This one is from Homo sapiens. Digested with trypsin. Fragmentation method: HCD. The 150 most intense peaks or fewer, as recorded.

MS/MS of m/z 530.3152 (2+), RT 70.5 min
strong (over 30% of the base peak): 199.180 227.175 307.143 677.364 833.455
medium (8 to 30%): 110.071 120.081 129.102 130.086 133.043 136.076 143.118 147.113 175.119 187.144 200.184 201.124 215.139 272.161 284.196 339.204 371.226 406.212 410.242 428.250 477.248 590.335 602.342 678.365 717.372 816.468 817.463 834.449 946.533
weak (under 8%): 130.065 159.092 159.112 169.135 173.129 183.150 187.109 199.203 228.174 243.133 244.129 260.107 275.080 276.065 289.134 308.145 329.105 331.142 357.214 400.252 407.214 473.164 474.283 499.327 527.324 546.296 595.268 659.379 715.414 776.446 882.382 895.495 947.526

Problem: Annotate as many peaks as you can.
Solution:
ion	m/z
y1 +K	147.113
y2 +C(cam)	307.143
y3 +V	406.212
y4 +A	477.248
y5 +L	590.335
y6 +S	677.364
y8 +GV	833.455
y9 +L	946.533
b2 +IL	227.175
b3 +G	284.196
y1-H2O	129.102
y1-NH3	130.086
y2-H2O	289.134
a2	199.180
int(VS-CO)	159.112
int(SL-CO)	173.129
int(VS)	187.109
int(SL)	201.124
int(GVS)	244.129
int(VC(cam))	260.107
int(SLA)	272.161
int(AVC(cam))	331.142
int(LGVS)	357.214
int(VSLA)	371.226
immonium C(cam)	133.043
a2 M+1	200.184
y2 M+1	308.145
y3 M+1	407.214
y6 M+1	678.365

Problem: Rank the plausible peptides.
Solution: ILGVSLAVC(cam)K
Confidence: 0.99

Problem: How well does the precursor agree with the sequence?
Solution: From the calculated m/z, 530.3152, an error of 0.0 ppm follows.